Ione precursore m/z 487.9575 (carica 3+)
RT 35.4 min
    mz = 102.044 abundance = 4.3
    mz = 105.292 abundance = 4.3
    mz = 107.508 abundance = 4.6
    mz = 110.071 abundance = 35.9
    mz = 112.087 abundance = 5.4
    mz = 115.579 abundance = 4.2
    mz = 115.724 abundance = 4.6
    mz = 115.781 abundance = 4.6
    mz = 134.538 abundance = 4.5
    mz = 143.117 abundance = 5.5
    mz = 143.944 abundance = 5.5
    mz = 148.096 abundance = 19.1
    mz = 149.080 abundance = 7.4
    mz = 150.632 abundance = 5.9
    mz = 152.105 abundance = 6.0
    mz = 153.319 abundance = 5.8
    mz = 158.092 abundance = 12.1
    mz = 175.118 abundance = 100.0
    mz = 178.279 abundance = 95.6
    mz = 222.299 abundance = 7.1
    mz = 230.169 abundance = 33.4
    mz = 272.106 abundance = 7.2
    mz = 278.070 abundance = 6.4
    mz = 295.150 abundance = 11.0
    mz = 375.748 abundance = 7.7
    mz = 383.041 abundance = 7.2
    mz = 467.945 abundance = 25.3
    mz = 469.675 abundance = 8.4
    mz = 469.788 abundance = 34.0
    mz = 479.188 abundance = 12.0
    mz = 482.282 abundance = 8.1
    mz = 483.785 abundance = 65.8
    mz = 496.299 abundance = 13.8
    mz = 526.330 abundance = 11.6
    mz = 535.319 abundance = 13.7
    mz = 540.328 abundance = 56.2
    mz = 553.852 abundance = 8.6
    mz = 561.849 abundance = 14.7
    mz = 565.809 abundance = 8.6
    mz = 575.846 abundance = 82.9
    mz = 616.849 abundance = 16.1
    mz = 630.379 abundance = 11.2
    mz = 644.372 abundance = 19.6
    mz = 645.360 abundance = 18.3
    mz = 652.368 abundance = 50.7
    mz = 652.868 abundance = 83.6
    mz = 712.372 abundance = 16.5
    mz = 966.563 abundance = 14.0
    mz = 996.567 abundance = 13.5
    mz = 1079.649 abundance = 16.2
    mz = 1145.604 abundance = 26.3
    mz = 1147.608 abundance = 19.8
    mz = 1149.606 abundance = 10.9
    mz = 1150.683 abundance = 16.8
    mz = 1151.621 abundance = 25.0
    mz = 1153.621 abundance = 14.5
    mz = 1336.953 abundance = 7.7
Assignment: [+229.1629]-YK[+229.1629]SEIAHR
P(correct): 0.99
Runners-up: n/a
Modified residues: a TMT 6/10/11-plex tag on the N-terminus and a TMT 6/10/11-plex tag on K2 | Chemical formula: C60[13C]8H110N16[15N]2O17 | Theoretical neutral mass: 1460.8505 Da | Matched intensity: 46% | Bonds covered: 6 of 7 | Precursor neutral mass: 1460.851 Da | Peptide ends: one end was not made by the enzyme | Stretches of unproven order: S3-E4
Peaks accounted for:
H immonium: 110.071
R-NH3 immonium: 112.087
y1-NH3: 158.092
y1: 175.118
cleaved tag: 230.169
y2-NH3: 295.150
b2²⁺: 375.748
parent-NH3³⁺: 482.282
b4²⁺: 483.785
y4: 496.299
y7²⁺: 535.319
b5²⁺: 540.328
b6²⁺: 575.846
b7²⁺: 644.372
y6: 712.372
b4: 966.563
b5: 1079.649
b6: 1150.683

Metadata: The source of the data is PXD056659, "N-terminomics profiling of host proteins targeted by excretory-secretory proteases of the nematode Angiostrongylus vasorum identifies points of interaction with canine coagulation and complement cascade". The study covers Canis lupus familiaris and Angiostrongylus vasorum. Recorded for this sample: material: plasma (citrate); health: healthy; tmt channels: Angiostrongylus vasorum ESP-treated and PBS control, 5 dogs each; extract: post-polymer N-terminal peptides (TAILS). Enzymatic digestion was performed using trypsin. The measurements used Orbitrap Fusion Lumos as the mass spectrometer and HCD for fragmentation.